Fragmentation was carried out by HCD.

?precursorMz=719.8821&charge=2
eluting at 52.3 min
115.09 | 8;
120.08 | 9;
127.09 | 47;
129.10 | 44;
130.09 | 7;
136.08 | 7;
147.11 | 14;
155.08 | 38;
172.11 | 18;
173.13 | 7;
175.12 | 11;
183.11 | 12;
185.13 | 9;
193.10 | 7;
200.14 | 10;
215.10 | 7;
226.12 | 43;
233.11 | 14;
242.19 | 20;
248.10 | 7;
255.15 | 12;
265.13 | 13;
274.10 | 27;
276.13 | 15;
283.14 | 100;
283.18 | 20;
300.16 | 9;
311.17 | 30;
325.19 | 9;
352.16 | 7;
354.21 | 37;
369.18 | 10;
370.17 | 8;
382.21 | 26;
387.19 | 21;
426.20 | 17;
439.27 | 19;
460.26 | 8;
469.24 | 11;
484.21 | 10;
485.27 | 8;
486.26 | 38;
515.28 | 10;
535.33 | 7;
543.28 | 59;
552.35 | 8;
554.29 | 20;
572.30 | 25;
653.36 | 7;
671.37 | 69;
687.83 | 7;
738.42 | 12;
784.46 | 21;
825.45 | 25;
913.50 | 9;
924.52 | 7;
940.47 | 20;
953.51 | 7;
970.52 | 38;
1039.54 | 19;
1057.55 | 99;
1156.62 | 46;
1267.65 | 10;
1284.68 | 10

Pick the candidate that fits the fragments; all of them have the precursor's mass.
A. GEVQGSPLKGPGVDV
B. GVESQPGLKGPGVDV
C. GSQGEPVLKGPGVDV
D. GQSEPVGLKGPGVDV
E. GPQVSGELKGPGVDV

GPQVSGELKGPGVDV, listed as E. Count of matched b and y ions: 7 for A, 7 for B, 7 for C, 7 for D and 16 for E.

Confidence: very strong
Interpreted peaks: 127.09 a2; 155.08 b2; 215.10 y2-H2O; 226.12 internal PQ; 233.11 y2; 242.19 internal LK; 255.15 a3; 265.13 b3-H2O; 274.10 internal SGE; 283.14 b3; 283.18 internal KGP; 300.16 internal GEL; 311.17 internal GPGV; 325.19 internal PQV; 354.21 a4; 369.18 internal PGVD; 382.21 b4; 387.19 internal SGEL; 469.24 b5; 486.26 y5; 543.28 y6; 554.29 b12²⁺; 653.36 y7-H2O; 671.37 y7; 784.46 y8; 913.50 y9; 953.51 b10; 970.52 y10; 1039.54 y11-H2O; 1057.55 y11; 1156.62 y12; 1267.65 y13-NH3; 1284.68 y13